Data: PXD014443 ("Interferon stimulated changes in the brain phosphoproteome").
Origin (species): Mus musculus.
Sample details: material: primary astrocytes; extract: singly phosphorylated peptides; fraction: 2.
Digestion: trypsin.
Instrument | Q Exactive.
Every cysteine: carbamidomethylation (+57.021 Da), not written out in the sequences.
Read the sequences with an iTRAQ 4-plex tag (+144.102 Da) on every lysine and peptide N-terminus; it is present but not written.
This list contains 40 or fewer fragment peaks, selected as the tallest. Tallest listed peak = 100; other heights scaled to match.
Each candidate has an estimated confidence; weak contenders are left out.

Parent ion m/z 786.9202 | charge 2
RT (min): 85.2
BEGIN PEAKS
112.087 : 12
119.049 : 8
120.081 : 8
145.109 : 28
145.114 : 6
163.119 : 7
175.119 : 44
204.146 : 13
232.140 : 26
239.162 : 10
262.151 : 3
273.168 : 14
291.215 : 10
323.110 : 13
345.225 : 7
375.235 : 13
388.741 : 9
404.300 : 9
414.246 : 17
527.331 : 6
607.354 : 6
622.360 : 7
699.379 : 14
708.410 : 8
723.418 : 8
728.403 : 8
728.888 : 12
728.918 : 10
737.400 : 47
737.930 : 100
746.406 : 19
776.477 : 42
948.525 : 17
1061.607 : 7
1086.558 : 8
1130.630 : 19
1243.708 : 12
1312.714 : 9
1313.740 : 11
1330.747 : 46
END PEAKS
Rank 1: SLS(+79.97)LGDKEISR
P(correct): 99%
Elemental formula: C58[13C]6H114N17[15N]2O24P; Calculated mass: 1571.8164 Da; Mass error: +6.0 ppm; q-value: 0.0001; Neutral mass: 1571.826 Da
Annotation: 112.087 -> imm(R-NH3), 145.109 -> intact tag, 175.119 -> y1, 204.146 -> a1, 232.140 -> b1, 262.151 -> y2, 345.225 -> b2, 375.235 -> y3, 388.741 -> y5 2+, 414.246 -> b3-H3PO4, 527.331 -> b4-H3PO4, 607.354 -> b9-H3PO4 2+, 622.360 -> y10-H3PO4 2+, 699.379 -> b6-H3PO4, 737.930 -> precursor-H3PO4 2+, 776.477 -> y5, 948.525 -> y7, 1061.607 -> y8, 1130.630 -> y9-H3PO4, 1243.708 -> y10-H3PO4